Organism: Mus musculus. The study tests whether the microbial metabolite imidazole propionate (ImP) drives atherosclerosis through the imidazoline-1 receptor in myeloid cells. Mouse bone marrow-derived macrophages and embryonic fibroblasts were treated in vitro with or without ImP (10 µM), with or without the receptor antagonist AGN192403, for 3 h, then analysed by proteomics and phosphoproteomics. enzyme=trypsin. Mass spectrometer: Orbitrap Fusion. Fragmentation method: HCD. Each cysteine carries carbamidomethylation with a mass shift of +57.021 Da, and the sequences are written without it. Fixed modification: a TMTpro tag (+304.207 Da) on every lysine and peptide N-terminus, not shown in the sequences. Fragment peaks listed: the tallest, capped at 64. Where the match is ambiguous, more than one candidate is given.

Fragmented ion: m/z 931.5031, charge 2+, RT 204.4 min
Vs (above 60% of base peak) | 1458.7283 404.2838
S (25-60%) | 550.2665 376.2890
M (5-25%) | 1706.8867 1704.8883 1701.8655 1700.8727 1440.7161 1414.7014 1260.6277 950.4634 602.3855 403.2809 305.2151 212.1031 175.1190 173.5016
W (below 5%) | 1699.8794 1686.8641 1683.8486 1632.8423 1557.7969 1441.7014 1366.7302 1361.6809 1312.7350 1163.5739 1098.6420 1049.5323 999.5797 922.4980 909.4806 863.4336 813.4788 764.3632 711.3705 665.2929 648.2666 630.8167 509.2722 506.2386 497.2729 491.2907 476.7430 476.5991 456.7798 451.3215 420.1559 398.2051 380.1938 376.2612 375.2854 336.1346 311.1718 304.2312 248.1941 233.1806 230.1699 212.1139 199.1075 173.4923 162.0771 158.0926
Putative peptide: unidentified
Neutral mass: 1860.992 Da